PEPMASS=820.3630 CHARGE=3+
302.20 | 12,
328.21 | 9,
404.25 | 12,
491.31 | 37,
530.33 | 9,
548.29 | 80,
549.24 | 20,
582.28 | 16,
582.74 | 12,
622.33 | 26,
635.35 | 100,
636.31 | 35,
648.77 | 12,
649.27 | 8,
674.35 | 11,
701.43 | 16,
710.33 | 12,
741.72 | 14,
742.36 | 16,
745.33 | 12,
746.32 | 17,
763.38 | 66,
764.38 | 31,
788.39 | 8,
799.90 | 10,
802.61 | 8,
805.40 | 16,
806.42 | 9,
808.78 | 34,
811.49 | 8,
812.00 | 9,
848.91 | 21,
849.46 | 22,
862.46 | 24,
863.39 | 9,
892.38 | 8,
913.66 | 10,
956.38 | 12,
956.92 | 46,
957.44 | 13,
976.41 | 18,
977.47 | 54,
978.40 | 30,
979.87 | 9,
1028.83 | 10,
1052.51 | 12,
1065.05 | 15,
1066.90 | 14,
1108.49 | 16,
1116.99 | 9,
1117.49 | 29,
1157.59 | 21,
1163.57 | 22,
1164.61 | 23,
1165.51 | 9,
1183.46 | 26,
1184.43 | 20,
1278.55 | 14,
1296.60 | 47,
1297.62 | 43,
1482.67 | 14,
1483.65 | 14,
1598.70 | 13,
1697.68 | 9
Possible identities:
- ILTSSGDMSC(+57.02)MLWDVQSGSQEK (0.99)
Chemical formula: C101H163N27O38S3
Theoretical neutral mass: 2458.0814 Da
Precursor error: -5.8 ppm
Explained intensity: 69%
Cleavages seen: 16 of 21
Protein's organism: Prymnesium parvum
Precursor neutral mass: 2458.067 Da
Stretches of unproven order: G6-D7, Q20-K22
Identified fragments:
302.20 | 12 ?,
328.21 | 9 b(3),
404.25 | 12 y(3),
491.31 | 37 y(4),
530.33 | 9 y(5)-H2O,
548.29 | 80 y(5),
549.24 | 20 y(5) iso1,
582.28 | 16 y(10)++,
582.74 | 12 ?,
622.33 | 26 ?,
635.35 | 100 y(6),
636.31 | 35 y(6) iso1,
648.77 | 12 b(12)++,
649.27 | 8 ?,
674.35 | 11 b(7),
701.43 | 16 ?,
710.33 | 12 ?,
741.72 | 14 b(13)++,
742.36 | 16 ?,
745.33 | 12 y(7)-H2O,
746.32 | 17 y(7)-NH3,
763.38 | 66 y(7),
764.38 | 31 y(7) iso1,
788.39 | 8 ?,
799.90 | 10 ?,
802.61 | 8 ?,
805.40 | 16 b(8),
806.42 | 9 b(8) iso1,
808.78 | 34 ?,
811.49 | 8 ?,
812.00 | 9 ?,
848.91 | 21 b(15)++,
849.46 | 22 ?,
862.46 | 24 y(8),
863.39 | 9 y(8) iso1,
892.38 | 8 b(9),
913.66 | 10 ?,
956.38 | 12 b(17)++,
956.92 | 46 ?,
957.44 | 13 ?,
976.41 | 18 ?,
977.47 | 54 y(9),
978.40 | 30 y(9) iso1,
979.87 | 9 y(17)++,
1028.83 | 10 ?,
1052.51 | 12 b(10),
1065.05 | 15 ?,
1066.90 | 14 y(19)++,
1108.49 | 16 ?,
1116.99 | 9 y(20)++,
1117.49 | 29 ?,
1157.59 | 21 ?,
1163.57 | 22 y(10),
1164.61 | 23 y(21)-H2O++,
1165.51 | 9 ?,
1183.46 | 26 b(11),
1184.43 | 20 b(11) iso1,
1278.55 | 14 b(12)-H2O,
1296.60 | 47 b(12),
1297.62 | 43 b(12) iso1,
1482.67 | 14 b(13),
1483.65 | 14 b(13) iso1,
1598.70 | 13 ?,
1697.68 | 9 ?

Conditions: Sample: Prymnesium parvum. Conditions of this sample: strain: 12B1; material: lyophilized cell pellet; extract: tryptic peptides (urea/SDS lysate). Proteolysis: trypsin. Note that the data were acquired on Orbitrap Fusion with CID fragmentation. The fragment scans are low resolution (about ±0.5 m/z).